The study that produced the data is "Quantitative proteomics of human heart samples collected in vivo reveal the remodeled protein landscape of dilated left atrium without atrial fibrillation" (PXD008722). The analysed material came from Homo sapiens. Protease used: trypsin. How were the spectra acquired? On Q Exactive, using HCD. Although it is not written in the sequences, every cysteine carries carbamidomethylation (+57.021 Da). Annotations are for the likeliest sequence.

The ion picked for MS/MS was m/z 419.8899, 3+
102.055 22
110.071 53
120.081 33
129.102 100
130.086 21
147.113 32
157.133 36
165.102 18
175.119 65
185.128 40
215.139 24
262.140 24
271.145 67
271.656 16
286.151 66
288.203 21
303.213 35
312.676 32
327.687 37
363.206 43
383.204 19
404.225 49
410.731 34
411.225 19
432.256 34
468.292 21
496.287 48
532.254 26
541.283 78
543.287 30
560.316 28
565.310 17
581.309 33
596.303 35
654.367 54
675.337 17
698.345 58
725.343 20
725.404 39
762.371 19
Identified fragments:
y1 +R	175.119
y2 +K	303.213
y3 +E	432.256
y4 +Q	560.316
y5 +D	675.337
y6 +S	762.371
b2 +[+42.0106]-SR	286.151
b3 +P	383.204
b4 +L	496.287
b6 +SD	698.345
y4-NH3	543.287
y4-H2O²⁺	271.656
b5-H2O	565.310
a1	102.055
a4	468.292
Rank 1: [+42.0106]-SRPLSDQEKR - 99%
Modified residues: acetylation on the N-terminus
Chemical formula: C51H88N18O19
Monoisotopic mass: 1256.6473 Da
Precursor mass error: +0.4 ppm
Explained intensity: 34%
Bond coverage: 8 of 9
Precursor neutral mass: 1256.648 Da
Order not shown by the fragments: S1-R2